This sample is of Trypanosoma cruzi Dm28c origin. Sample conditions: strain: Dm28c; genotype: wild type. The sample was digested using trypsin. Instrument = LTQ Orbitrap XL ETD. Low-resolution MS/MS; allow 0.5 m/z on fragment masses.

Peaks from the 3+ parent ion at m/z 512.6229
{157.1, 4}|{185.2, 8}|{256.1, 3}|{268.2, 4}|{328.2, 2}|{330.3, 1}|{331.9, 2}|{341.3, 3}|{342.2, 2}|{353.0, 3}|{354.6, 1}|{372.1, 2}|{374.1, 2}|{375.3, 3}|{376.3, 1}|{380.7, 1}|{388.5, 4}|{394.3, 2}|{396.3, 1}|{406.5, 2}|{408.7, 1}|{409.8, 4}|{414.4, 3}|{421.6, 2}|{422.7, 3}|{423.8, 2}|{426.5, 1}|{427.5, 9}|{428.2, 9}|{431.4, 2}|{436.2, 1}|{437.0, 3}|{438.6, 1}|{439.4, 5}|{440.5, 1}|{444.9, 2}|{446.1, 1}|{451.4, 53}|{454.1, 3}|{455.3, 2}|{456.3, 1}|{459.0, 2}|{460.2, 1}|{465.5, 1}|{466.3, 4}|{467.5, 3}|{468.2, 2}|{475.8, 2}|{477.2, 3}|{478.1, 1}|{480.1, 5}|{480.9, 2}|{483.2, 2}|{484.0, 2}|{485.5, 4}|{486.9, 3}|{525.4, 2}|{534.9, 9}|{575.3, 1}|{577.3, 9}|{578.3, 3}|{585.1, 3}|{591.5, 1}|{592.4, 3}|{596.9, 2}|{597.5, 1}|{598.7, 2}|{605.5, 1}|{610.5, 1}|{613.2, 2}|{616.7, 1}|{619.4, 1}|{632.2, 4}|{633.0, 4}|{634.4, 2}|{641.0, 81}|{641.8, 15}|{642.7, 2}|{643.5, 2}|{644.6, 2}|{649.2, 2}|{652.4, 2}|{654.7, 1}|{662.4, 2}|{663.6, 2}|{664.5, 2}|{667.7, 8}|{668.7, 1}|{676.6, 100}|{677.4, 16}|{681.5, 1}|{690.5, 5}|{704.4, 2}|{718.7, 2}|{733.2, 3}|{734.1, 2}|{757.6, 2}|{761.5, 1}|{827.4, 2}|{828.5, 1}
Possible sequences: {"AIAPN[Deamidated]KLHLSDTVR": "98%"}
Precursor mass error: +0.1 ppm
Intensity explained: 56%
Cleavages seen: 9 of 13
Protein: Gim5A protein (TCDM_00118, V5BTC6)
Protein positions: 218-231
Precursor neutral mass: 1534.847 Da
What each peak is:
m/z 185.2: b2
m/z 375.3: y3
m/z 414.4: y7²⁺
m/z 427.5: y11³⁺
m/z 451.4: y12³⁺
m/z 534.9: y9²⁺
m/z 577.3: y5
m/z 592.4: y10²⁺
m/z 641.0: y11²⁺
m/z 676.6: y12²⁺
m/z 690.5: y6
m/z 733.2: y13²⁺